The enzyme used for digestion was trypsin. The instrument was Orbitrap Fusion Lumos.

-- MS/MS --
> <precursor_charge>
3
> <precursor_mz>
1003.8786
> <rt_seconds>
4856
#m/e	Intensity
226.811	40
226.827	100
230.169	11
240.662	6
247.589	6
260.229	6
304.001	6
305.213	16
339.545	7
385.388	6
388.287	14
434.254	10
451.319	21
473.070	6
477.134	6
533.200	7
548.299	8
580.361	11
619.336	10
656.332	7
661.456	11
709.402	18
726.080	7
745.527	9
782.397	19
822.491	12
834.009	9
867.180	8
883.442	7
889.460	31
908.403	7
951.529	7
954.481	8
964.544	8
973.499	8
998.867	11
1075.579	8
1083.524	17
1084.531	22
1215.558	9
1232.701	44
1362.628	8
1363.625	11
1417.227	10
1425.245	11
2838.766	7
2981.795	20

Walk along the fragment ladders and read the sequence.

The precursor appears at m/z 1003.8786 with charge 3+; its neutral mass is 3008.614 Da.

y ions read from the C-terminal end; the starting point is water plus a proton (19.018):
y1 451.319: +432.301 = K(+304.21)
y2 580.361: +129.042 = E
y3 709.402: +129.041 = E
y4 822.491: +113.089 = L/I
y5 951.529: +129.038 = E
y? 1232.701: +281.172 = unidentified residues
How far from the last y ion to MH+? 1776.92 = unidentified residues

b series, read from the N-terminus, starting from a proton (1.007):
b1 434.254: +433.247 = E with the terminal +304.21
b2 548.299: +114.045 = N
b3 619.336: +71.037 = A
b4 782.397: +163.061 = Y
b5 883.442: +101.045 = T
b6 954.481: +71.039 = A
b7 1083.524: +129.043 = E

Joining the ladders at b 1083.524 and y 1232.701: 694.40 = unidentified residues

Reading, N- to C-terminus: [TMTpro]-ENAYTAE{694.40}{281.172}ELEEK[TMTpro] (unresolved stretches are given as masses). Leu and Ile weigh the same, so both are written L.

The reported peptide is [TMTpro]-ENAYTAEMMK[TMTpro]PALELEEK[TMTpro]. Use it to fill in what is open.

MMK[TMTpro] accounts for the 694.40 gap (calc. 694.383).
PAL accounts for the 281.172 gap (calc. 281.174).
Calculated mass 3008.602 Da; observed 3008.614 Da.

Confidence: 99%
Annotated peaks:
305.21: whole tag
434.25: b_1
451.32: y_1
548.30: b_2
580.36: y_2
619.34: b_3
709.40: y_3
782.40: b_4
822.49: y_4
883.44: b_5
889.46: b_10(2+)
951.53: y_5
954.48: b_6
973.50: b_12(2+)
1083.52: b_7
1084.53: b_7 iso1
1232.70: y_8